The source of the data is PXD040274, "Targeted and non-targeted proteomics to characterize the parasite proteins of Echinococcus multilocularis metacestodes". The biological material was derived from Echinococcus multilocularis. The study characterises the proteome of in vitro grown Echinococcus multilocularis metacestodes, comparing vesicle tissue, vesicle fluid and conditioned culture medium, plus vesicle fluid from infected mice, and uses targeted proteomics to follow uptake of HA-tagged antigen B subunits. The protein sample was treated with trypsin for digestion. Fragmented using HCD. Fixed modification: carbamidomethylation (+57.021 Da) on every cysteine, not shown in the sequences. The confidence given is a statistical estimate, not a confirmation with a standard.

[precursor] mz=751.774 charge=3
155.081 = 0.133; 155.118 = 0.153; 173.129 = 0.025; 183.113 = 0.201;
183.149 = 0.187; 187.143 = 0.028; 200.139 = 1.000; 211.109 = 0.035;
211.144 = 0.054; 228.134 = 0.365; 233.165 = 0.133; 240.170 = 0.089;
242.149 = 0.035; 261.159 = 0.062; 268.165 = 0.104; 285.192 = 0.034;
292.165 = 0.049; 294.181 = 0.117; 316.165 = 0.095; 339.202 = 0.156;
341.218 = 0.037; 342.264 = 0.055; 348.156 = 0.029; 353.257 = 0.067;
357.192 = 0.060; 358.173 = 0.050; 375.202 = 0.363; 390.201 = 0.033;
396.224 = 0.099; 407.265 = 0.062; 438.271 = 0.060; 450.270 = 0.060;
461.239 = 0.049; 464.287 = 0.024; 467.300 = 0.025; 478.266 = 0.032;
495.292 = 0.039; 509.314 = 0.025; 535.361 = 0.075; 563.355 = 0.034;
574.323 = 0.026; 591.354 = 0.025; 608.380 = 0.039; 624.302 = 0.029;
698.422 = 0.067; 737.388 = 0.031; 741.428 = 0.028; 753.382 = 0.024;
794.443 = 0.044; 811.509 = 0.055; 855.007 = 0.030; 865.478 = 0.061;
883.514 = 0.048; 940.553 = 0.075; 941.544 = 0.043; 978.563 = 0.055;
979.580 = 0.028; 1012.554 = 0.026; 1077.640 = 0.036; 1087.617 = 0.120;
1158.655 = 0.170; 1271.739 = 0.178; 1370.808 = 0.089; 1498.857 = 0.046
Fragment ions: 294.181 y2, 407.265 y3, 535.361 y4, 698.422 y5, 811.509 y6, 940.553 y7, 1087.617 y8, 1158.655 y9, 1271.739 y10, 1370.808 y11, 1498.857 y12, 855.007 y14^2+, 228.134 b2, 375.202 b3, 741.428 y12-17^2+, 211.109 b2-17, 357.192 b3-18, 358.173 b3-17, 1077.640 b10-18, 200.139 a2, 155.081 internal-GP, 183.149 internal-PI-28, 211.144 internal-PI, 233.165 internal-LF-28, 242.149 internal-IQ, 261.159 internal-LF, 268.165 internal-LGP, 292.165 internal-YK, 339.202 internal-PIQ, 341.218 internal-IQV, 348.156 internal-AFE, 390.201 internal-FEL, 396.224 internal-GPIQ, 438.271 internal-PIQV, 461.239 internal-LAFE
Candidate peptides:
#1 NLFLGPIQVLAFELYKIFK	firm
Modified residues: none
Theoretical neutral mass: 2252.2973 Da
Explained intensity: 74%
Cleavages seen: 14 of 18
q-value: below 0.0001
Taxon: Echinococcus multilocularis
Measured neutral mass: 2252.300 Da